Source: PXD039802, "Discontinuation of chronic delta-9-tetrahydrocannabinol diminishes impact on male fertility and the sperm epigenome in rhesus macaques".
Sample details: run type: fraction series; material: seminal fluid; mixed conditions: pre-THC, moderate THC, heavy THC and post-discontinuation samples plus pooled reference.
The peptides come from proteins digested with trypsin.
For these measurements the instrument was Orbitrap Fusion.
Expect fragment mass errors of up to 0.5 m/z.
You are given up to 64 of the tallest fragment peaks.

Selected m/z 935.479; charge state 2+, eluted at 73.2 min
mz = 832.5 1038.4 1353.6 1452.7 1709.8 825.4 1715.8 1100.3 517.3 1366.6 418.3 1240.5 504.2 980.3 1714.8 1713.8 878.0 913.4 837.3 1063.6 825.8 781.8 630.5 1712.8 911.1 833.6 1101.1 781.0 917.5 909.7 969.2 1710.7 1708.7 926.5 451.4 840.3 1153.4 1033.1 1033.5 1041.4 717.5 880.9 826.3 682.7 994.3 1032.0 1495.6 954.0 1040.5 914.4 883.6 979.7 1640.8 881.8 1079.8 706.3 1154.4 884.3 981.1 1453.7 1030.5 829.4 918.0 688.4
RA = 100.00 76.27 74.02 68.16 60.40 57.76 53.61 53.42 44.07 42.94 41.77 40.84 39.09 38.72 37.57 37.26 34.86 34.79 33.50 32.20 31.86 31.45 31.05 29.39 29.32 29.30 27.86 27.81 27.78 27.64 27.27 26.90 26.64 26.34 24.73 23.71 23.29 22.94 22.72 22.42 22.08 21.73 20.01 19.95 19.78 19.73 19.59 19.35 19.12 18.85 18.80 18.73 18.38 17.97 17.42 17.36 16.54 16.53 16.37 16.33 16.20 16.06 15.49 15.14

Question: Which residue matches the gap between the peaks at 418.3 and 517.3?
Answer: The gap comes to 99.0. The residue that fits is valine (V), residue mass 99.1.

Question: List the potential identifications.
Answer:
#1 (+304.21)-LVLSDC(+57.02)ATSDESLR: near certain, 99%

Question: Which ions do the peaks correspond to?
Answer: b1 (418.3), y4 (504.2), b2 (517.3), b3 (630.5), y6-H2O (688.4), y6 (706.3), b4 (717.5), b5 (832.5), b5 M+1 (833.6), precursor-H2O^2+ (926.5), y9 (1038.4), b7 (1063.6), y10 (1153.4), y10 M+1 (1154.4), y11 (1240.5), y12 (1353.6), b10 (1366.6), y13 (1452.7), y13 M+1 (1453.7), b11 (1495.6)

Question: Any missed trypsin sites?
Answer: It has none.

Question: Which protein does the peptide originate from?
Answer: BPI fold-containing family B member 1 (BPIFB1, A0A5F8A3R2), residues 200 to 213; the same sequence is also encoded elsewhere (other genes: 1).